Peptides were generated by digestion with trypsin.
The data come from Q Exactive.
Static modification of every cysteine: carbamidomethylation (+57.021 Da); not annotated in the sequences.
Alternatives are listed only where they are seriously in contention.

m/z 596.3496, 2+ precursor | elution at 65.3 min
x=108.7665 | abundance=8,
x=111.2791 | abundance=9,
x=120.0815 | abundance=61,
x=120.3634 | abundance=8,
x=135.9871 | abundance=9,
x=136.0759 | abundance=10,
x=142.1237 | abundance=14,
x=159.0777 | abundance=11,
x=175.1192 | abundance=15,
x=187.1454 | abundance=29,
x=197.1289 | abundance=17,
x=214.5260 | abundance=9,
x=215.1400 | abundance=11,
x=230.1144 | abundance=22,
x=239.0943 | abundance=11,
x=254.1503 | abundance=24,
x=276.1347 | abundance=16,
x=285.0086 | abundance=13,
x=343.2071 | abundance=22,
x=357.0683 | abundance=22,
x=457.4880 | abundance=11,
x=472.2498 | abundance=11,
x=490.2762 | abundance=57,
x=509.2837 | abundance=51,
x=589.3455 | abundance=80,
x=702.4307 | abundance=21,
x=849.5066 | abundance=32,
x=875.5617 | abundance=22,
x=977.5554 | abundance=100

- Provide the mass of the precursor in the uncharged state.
  In daltons, 1190.685, from (m/z − 1.00728) × 2.

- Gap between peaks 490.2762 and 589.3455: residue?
  gap=99.0693; residue=valine (V); residue mass=99.0684

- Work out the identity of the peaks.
  y1 +R = 175.1192, y3 +AP = 343.2071, y4 +F = 490.2762, y5 +V = 589.3455, y7 +FL = 849.5066, y9 +GA = 977.5554, b2 +LT = 215.1400, b7 = 702.4307, b2-18 = 197.1289, b3-18 = 254.1503, b5-18 = 472.2498, a2 = 187.1454, int TG = 159.0777, int TGA = 230.1144, int GAF = 276.1347, imm(F) = 120.0815

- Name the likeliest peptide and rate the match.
  LTGAFLVFAPR (99%)

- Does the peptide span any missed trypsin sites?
  None were missed.

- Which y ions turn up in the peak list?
  y1, y3, y4, y5, y7 and y9.

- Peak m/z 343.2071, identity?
  At m/z 343.2071 the ion is y3, which denotes the last 3 residues (APR), charge 1+.

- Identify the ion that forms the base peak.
  m/z 977.5554 represents y9, namely the last 9 residues (GAFLVFAPR), charge 1+.